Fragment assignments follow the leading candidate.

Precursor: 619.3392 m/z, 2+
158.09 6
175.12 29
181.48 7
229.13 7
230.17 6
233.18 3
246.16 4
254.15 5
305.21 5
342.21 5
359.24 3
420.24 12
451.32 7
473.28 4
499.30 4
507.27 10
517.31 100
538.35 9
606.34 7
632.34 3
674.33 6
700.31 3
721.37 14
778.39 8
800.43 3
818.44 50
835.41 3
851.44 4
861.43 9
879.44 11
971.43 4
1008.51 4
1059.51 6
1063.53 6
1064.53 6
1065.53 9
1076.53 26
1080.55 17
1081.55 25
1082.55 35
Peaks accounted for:
- y1 +R, 175.12
- y2 +A, 246.16
- y3 +L, 359.24
- y5 +GT, 517.31
- y6 +N[Deamidated], 632.34
- y8 +SV, 818.44
- b1 +[TMTpro]-D, 420.24
- b2 +S, 507.27
- b3 +V, 606.34
- b4 +N[Deamidated], 721.37
- b5 +G, 778.39
- b6 +T, 879.44
- y1-NH3, 158.09
- y2-NH3, 229.13
- y3-NH3, 342.21
- y5-H2O, 499.30
- y8-H2O, 800.43
- b6-H2O, 861.43
- a6, 851.44
- intact tag, 305.21
Proposed sequence: [TMTpro]-DSVN[Deamidated]GTLAR
Confidence: 99%
Intensity explained: 61%; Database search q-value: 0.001; Source protein: IQ motif and SEC7 domain-containing protein 2 (Iqsec2, Q5DU25); Organism: Mus musculus; Precursor neutral mass: 1236.664 Da

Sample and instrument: Organisms in this study: Homo sapiens and Mus musculus. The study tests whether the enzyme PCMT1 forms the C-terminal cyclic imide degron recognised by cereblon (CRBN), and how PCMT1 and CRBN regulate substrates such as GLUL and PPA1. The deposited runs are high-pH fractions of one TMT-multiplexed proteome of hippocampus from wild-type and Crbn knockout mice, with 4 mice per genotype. Conditions of this sample: run type: fraction series; material: hippocampus; tmt channels: wild type and Crbn knockout mice (4 each); fraction: 7. Cleaved with trypsin. Peptides were fragmented with HCD and the spectra were recorded on Orbitrap Eclipse.